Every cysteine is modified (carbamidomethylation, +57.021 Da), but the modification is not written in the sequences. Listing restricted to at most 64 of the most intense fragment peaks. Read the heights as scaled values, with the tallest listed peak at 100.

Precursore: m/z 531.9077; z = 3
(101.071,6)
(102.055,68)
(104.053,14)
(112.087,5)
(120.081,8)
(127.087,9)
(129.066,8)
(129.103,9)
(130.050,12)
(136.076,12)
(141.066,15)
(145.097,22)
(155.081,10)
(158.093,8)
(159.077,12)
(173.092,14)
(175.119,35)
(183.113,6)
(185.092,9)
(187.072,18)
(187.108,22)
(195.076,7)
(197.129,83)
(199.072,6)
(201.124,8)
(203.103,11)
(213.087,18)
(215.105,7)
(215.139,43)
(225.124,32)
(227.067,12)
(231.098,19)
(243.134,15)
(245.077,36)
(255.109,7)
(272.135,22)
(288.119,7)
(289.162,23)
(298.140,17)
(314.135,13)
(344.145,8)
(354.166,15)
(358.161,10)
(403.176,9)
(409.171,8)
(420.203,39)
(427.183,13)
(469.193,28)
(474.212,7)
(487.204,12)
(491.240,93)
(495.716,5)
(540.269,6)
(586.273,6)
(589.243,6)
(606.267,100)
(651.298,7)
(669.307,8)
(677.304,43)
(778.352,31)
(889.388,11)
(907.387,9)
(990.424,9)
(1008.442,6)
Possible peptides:
* ELEDVTETADAMNR (high)
Mods: none
Molecular formula: C63H104N18O28S
Calculated mass: 1592.6988 Da
Error: +1.5 ppm
Species: Pteropus alecto
Assigned peaks: 102.055: a(1), 104.053: immonium M, 112.087: immonium R-NH3, 145.097: internal TA-CO, 155.081: internal TA-H2O, 158.093: y(1)-NH3, 159.077: internal AD-CO, 173.092: internal TA, 175.119: y(1), 183.113: internal VT-H2O, 187.072: internal AD, 187.108: internal DV-CO, 201.124: internal VT, 203.103: internal TE-CO, 213.087: internal TE-H2O, 215.105: internal DV, 215.139: a(2), 225.124: b(2)-H2O, 227.067: internal ED-H2O, 231.098: internal TE, 243.134: b(2), 245.077: internal ED, 272.135: y(2)-NH3, 288.119: internal TAD, 289.162: y(2), 344.145: internal EDV, 354.166: b(3)-H2O, 358.161: internal LED, 403.176: y(3)-NH3, 420.203: y(3), 469.193: b(4)-H2O, 474.212: y(4)-NH3, 487.204: b(4), 491.240: y(4), 495.716: y(9)-H2O++, 586.273: b(5), 589.243: y(5)-NH3, 606.267: y(5), 669.307: b(6)-H2O, 677.304: y(6), 778.352: y(7), 889.388: y(8)-H2O, 907.387: y(8), 990.424: y(9)-H2O, 1008.442: y(9)

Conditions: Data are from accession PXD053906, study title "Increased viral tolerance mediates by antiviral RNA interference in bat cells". Sample: Pteropus alecto. Enzyme used for proteolysis: trypsin. Mass spectrometer: Q Exactive HF. Fragmentation method: HCD.